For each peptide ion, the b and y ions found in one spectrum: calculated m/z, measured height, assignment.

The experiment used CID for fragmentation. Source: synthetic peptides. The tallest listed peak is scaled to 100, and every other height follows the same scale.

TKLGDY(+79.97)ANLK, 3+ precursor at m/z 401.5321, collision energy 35
130.6021	1	y2++
147.1128	3	y1
172.1206	1	b3++
200.6314	3	b4++
223.1421	2	y4++
230.1499	9	b2
258.1448	4	b5++
260.1969	3	y2
343.2340	5	b3
344.6569	11	y5++
374.2398	82	y3
379.6597	12	b6++
415.1782	2	b7++
430.6811	10	y7++
445.2769	11	y4
472.1997	6	b8++
487.2231	100	y8++
515.2824	4	b5
528.7417	4	b9++
551.2706	19	y9++
688.3066	4	y5
758.3121	2	b6
803.3335	1	y6
860.3550	2	y7

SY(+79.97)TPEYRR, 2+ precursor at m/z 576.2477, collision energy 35
175.1190	5	y1
312.1666	1	y4++
331.2201	19	y2
360.6930	100	y5++
432.1166	31	b3
494.2834	35	y3
532.7317	4	y7++
623.3260	4	y4
658.2120	8	b5
720.3787	31	y5
821.4265	3	y6
977.3765	13	b7

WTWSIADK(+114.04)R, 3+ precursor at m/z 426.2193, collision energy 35
175.1190	5	y1
209.1321	22	y2++
266.6455	12	y3++
288.1343	20	b2
302.1641	67	y4++
358.7061	14	y5++
402.2221	39	y6++
417.2568	27	y2
474.2136	1	b3
495.2618	100	y7++
532.2838	51	y3
545.7856	30	y8++
551.7695	3	b8++
561.2456	15	b4
603.3209	67	y4
674.3297	8	b5
716.4050	4	y5
803.4370	4	y6
860.3937	3	b7

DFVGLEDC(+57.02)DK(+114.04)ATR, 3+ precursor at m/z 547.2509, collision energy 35
175.1190	4	y1
263.1026	33	b2
276.1666	2	y2
295.1745	1	y4++
347.2037	4	y3
352.6879	1	y5++
362.1711	14	b3
419.1925	4	b4
432.7032	4	y6++
490.2167	9	y7++
532.2766	6	b5
554.7380	2	y8++
589.3416	2	y4
611.2800	11	y9++
639.7908	100	y10++
647.2744	3	b10++
661.3192	2	b6
682.7930	1	b11++
689.3250	94	y11++
704.3686	2	y5
733.3168	2	b12++
776.3461	1	b7
864.3992	1	y6

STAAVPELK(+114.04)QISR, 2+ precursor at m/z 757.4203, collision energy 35
260.1241	2	b3
262.1510	1	y2
331.1612	10	b4
430.2296	14	b5
503.2936	4	y4
542.8091	25	y8++
592.3433	7	y9++
627.8619	3	y10++
663.3804	4	y11++
713.9042	2	y12++
745.4315	3	y5
858.5156	2	y6
987.5582	1	y7
1011.5469	2	b9
1084.6110	100	y8
1183.6793	5	y9
1252.6896	2	b11
1339.7216	1	b12

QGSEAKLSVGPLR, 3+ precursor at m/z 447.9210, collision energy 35
221.6423	2	y4++
271.1765	1	y5++
385.2558	6	y3
442.2773	100	y4
470.8005	9	y9++
535.3218	2	y10++
541.3456	3	y5
578.8379	2	y11++
584.3220	1	b12++
628.3777	2	y6